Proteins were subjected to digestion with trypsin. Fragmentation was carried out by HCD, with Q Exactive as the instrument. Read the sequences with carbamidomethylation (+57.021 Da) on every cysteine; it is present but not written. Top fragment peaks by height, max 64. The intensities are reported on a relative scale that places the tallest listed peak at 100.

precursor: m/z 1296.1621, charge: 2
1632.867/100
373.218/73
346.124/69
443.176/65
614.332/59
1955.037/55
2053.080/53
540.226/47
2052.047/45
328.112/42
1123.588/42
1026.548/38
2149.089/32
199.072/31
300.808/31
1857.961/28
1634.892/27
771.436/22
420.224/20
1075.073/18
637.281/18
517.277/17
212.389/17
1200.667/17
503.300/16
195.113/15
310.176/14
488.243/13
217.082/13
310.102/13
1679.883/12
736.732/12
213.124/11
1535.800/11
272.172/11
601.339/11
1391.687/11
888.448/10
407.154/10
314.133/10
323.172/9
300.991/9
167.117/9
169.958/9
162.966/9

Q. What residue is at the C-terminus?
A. Arginine, symbol R.

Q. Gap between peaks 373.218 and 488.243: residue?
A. The observed gap, 115.025, agrees with the residue mass of aspartate (D), 115.027.

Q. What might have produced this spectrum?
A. (+42.01)-SSEPPPPPQPPTHQTSIGLLDTPR
Confidence: 0.99

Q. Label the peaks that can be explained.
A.
* 167.117 = int. PP-28
* 195.113 = int. PP
* 199.072 = b2-18
* 217.082 = b2
* 272.172 = y2
* 314.133 = int. SEP
* 323.172 = int. PPQ
* 328.112 = b3-18
* 346.124 = b3
* 373.218 = y3
* 420.224 = int. PPPQ
* 443.176 = b4
* 488.243 = y4
* 517.277 = int. PPPPQ
* 540.226 = b5
* 601.339 = y5
* 614.332 = int. PPPPPQ
* 637.281 = b6
* 771.436 = y7
* 1026.548 = y19^2
* 1075.073 = y20^2
* 1123.588 = y21^2
* 1200.667 = y11
* 1535.800 = y14
* 1632.867 = y15
* 1857.961 = y17
* 1955.037 = y18
* 2052.047 = y19

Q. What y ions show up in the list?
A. y2, y3, y4, y5, y7, y11, y14, y15, y17, y18, y19, y20 and y21.

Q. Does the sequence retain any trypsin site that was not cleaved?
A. No site was missed.